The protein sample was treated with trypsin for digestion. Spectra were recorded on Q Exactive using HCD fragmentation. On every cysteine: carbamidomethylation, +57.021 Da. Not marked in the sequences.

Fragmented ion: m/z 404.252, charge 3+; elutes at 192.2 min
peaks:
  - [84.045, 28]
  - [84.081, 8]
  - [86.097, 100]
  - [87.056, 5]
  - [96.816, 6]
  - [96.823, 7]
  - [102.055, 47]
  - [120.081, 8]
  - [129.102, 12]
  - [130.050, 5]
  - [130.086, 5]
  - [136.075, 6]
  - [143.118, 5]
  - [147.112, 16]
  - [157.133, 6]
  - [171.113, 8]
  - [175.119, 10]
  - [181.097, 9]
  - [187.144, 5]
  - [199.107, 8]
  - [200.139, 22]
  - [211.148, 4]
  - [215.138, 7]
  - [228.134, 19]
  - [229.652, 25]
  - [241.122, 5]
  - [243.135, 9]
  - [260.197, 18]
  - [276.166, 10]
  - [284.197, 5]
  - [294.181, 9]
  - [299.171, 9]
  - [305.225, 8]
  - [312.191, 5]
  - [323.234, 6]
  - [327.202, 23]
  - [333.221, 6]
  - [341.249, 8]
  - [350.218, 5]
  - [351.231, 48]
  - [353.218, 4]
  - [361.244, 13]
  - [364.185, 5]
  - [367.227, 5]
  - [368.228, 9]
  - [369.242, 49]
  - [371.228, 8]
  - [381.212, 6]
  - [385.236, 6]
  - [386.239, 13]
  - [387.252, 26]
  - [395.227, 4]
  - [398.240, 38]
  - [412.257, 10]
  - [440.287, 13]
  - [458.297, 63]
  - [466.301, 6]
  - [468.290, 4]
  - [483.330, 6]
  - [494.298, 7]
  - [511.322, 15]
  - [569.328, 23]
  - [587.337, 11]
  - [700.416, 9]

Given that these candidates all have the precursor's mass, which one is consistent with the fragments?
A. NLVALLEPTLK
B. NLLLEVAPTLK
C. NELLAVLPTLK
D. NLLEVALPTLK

Option: A; peptide: NLVALLEPTLK. How many b and y ions does each candidate match? 11 for A, 6 for B, 5 for C and 7 for D.

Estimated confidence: confident, 99%
What each peak is:
84.045: immonium E-H2O
84.081: immonium K-NH3
86.097: immonium L/I
87.056: a1
102.055: immonium E
129.102: y1-H2O
130.086: y1-NH3
143.118: internal-VA-CO
147.112: y1
171.113: internal-VA
181.097: internal-PT-H2O
187.144: internal-TL-CO
199.107: internal-PT
200.139: a2
215.138: internal-TL
228.134: b2
229.652: y4 2+
243.135: internal-LE
260.197: y2
284.197: internal-LVA
294.181: internal-PTL-H2O
312.191: internal-PTL
327.202: b3
361.244: y3
381.212: b4-NH3
398.240: b4
440.287: y4-H2O
458.297: y4
483.330: a5
494.298: b5-NH3
511.322: b5
569.328: y5-H2O
587.337: y5
700.416: y6